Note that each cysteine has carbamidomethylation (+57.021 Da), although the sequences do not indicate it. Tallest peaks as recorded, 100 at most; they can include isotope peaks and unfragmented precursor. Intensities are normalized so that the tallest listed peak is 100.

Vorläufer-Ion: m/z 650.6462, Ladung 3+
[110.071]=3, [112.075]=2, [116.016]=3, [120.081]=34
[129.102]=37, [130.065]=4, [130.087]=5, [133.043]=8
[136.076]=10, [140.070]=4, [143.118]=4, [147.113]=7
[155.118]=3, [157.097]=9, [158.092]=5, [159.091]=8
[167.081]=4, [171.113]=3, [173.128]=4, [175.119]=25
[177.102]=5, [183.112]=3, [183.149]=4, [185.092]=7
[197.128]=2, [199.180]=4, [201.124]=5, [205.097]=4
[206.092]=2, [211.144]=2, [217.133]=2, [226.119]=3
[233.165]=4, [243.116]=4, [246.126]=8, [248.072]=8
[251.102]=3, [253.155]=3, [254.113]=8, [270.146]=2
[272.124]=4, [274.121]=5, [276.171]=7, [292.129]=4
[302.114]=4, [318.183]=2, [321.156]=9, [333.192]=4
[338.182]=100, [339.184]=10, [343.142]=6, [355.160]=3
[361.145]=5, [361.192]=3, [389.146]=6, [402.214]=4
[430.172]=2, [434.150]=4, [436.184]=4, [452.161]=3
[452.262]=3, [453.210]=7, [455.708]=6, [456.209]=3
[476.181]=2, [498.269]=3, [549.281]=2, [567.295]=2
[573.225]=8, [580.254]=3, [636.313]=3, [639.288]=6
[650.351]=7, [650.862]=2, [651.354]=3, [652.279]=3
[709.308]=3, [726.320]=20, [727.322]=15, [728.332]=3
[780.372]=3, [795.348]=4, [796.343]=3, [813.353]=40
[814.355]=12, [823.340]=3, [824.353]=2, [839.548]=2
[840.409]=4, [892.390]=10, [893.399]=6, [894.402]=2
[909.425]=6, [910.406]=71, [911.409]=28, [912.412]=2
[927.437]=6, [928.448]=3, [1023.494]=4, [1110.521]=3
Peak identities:
175.119,y1 +R
338.182,y2 +Y
453.210,y3 +D
639.288,y4 +W
726.320,y5 +S
813.353,y6 +S
910.406,y7 +P
455.708,y7 2+
1023.494,y8 +L
1110.521,y9 +S
276.171,b2 +FK
333.192,b3 +G
567.295,b5 +FS
840.409,b7 +CL
927.437,b8 +S
158.092,y1-NH3
321.156,y2-NH3
436.184,y3-NH3
795.348,y6-H2O
892.390,y7-H2O
549.281,b5-H2O
709.308,b6-H2O
355.160,b6-H2O 2+
909.425,b8-H2O
157.097,internal PS-CO
167.081,internal PS-H2O
173.128,internal LS-CO
177.102,internal GF-CO
183.112,internal LS-H2O
183.149,internal LP-CO
185.092,internal PS
201.124,internal LS
205.097,internal GF
211.144,internal LP
246.126,internal CL-CO
248.072,internal SC
254.113,internal PSS-H2O
272.124,internal PSS
274.121,internal CL
292.129,internal GFS
302.114,internal WD
389.146,internal SWD
452.161,internal GFSC
476.181,internal SSWD
120.081,imm F
133.043,imm C(cam)
136.076,imm Y
159.091,imm W
339.184,y2 M+1
456.209,y7 2+ M+1
727.322,y5 M+1
728.332,y5 M+2
814.355,y6 M+1
893.399,y7-H2O M+1
894.402,y7-H2O M+2
911.409,y7 M+1
912.412,y7 M+2
928.448,b8 M+1
Best candidate: FKGFSCLSLPSSWDYR - 0.98
Elemental formula: C90H128N22O25S; Theoretical neutral mass: 1948.9142 Da; Intensity explained: 77%; Order not shown by the fragments: F1-K2, F4-S5, C6-L7

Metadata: Sample details: run type: standard. Fragmentation technique: HCD. No biological sample was used; the peptides were synthesised.